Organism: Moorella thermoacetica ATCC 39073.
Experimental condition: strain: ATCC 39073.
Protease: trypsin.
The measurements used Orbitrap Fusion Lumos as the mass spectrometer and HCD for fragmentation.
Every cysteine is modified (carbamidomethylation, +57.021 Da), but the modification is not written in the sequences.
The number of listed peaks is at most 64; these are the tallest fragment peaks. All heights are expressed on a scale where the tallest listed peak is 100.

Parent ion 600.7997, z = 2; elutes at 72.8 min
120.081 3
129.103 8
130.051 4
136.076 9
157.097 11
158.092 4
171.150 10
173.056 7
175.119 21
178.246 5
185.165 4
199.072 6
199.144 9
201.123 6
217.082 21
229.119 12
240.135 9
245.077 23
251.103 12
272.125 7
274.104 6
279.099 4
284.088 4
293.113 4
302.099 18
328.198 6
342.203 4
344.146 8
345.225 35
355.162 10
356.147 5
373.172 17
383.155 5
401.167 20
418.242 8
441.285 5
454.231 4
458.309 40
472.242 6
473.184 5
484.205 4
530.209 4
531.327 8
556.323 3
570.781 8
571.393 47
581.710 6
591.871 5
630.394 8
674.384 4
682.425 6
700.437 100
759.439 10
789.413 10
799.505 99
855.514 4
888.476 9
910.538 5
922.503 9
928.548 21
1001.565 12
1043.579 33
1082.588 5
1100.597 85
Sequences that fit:
  DYYEVLGVSR - 0.90
Elemental formula: C54H81N13O18 | Bond coverage: 6 of 9 | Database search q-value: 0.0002 | Observed mass: 1199.585 Da | Order not shown by the fragments: D1-Y2, G7-S9
Assignments: immonium Y at 136.076; y1-NH3 at 158.092; y1 at 175.119; a2 at 251.103; b2 at 279.099; y4 at 418.242; y5 at 531.327; y6 at 630.394; y7 at 759.439; y8 at 922.503
Probable second peptide in the scan: VGDEVEIIGLR (2+), giving b2 at 157.097; b3 at 272.125; y3 at 345.225; b4 at 401.167; y4 at 458.309; y5 at 571.393; y6 at 700.437; y7 at 799.505; y8 at 928.548; y9 at 1043.579; y10 at 1100.597